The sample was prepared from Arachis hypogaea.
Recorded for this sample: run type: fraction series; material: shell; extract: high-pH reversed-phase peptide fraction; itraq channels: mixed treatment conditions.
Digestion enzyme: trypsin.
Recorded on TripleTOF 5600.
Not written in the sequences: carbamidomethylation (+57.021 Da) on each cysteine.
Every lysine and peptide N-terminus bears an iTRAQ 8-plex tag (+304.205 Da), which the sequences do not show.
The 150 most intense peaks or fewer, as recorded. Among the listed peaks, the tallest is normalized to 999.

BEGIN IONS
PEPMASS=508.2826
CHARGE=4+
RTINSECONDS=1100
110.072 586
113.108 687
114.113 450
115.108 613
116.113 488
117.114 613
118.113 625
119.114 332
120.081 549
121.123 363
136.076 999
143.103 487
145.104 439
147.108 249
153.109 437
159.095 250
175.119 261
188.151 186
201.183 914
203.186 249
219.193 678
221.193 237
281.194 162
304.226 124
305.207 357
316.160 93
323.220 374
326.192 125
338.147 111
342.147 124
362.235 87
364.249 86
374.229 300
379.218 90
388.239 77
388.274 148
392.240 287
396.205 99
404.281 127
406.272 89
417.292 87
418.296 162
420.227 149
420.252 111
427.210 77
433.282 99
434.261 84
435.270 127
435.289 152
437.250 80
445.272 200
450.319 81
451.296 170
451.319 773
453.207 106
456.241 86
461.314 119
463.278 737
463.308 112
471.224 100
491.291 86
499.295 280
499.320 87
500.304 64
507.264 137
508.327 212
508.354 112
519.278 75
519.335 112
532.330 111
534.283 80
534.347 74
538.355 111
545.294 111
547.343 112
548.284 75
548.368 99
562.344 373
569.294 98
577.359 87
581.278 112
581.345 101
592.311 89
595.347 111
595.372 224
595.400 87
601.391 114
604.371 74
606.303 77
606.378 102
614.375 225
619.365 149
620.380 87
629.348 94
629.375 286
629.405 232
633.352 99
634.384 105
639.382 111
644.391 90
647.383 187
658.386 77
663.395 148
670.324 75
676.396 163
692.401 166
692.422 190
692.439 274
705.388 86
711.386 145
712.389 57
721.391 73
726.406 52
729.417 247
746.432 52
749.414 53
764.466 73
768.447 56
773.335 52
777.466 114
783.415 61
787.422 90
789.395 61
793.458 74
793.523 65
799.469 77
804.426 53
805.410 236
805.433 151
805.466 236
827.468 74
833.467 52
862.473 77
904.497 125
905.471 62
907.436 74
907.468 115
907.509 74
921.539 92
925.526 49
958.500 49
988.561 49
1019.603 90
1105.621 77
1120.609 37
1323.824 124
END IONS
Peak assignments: 451.32 y1, 595.37 y3, 692.42 y4, 793.46 y5, 392.24 b1, 463.28 b2, 562.34 b3, 619.37 b4, 676.40 b5, 805.43 b6, 904.50 b7, 577.36 y3-H2O, 388.24 y5-H2O++, 445.27 b2-H2O, 658.39 b5-H2O, 787.42 b6-H2O, 1120.61 b9-H2O, 364.25 a1, 435.29 a2, 534.35 a3, 113.11 reporter, 114.11 reporter, 115.11 reporter, 116.11 reporter, 117.11 reporter, 118.11 reporter, 119.11 reporter, 121.12 reporter
Peptide candidates:
1. SAVGGEVFSVTPSGK [high, 99%]
PTMs: only the fixed ones | Chemical formula: C76[13C]14H148N22[15N]2O28 | Monoisotopic mass: 2029.1305 Da | Mass error: -14.4 ppm | Intensity explained: 31% | Bond coverage: 11 of 14 | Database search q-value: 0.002 | Protein match: 5'-nucleotidase domain-containing protein (Ahy_A01g000554, A0A445EKR7) | Measured neutral mass: 2029.101 Da | Residues the ladder does not order: F8-V10, S13-G14